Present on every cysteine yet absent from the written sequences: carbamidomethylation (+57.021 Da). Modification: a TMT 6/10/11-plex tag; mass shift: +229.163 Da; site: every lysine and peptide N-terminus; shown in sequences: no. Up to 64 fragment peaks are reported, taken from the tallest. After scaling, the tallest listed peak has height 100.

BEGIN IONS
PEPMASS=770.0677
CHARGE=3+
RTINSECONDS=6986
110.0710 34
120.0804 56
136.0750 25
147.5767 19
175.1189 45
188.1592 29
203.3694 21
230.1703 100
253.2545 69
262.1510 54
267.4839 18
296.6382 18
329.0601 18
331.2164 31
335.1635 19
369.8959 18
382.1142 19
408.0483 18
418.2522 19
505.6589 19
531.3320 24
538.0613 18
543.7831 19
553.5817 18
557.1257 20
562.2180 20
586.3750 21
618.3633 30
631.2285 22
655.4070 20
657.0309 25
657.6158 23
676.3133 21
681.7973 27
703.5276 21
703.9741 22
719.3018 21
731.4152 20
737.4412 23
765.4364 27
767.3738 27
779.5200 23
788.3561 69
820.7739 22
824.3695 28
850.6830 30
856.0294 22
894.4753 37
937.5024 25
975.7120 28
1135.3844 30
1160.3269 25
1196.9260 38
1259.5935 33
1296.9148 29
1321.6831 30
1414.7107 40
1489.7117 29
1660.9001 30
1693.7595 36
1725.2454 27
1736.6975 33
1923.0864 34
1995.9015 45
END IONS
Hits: {"TSISFEPGKDYSFESR": "very high"}
Mass error: +1.0 ppm
Explained intensity: 31%
Cleavages seen: 9 of 15
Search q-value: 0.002
Neutral mass: 2307.181 Da
Order not fixed by the main ion series: P7-D10, Y11-E14
Peak annotations: 230.1703 is cleaved tag; 788.3561 is y6; 120.0804 is imm(F); 262.1510 is y2; 175.1189 is y1; 1414.7107 is y10; 894.4753 is b6; 331.2164 is b1; 618.3633 is b4; 765.4364 is b5; 136.0750 is imm(Y); 531.3320 is b3; 737.4412 is a5; 418.2522 is b2

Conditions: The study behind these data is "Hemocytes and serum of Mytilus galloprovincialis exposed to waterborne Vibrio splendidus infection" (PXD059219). The sample is from Mytilus galloprovincialis. The enzyme used for digestion was trypsin. Data acquired on LTQ Orbitrap Elite.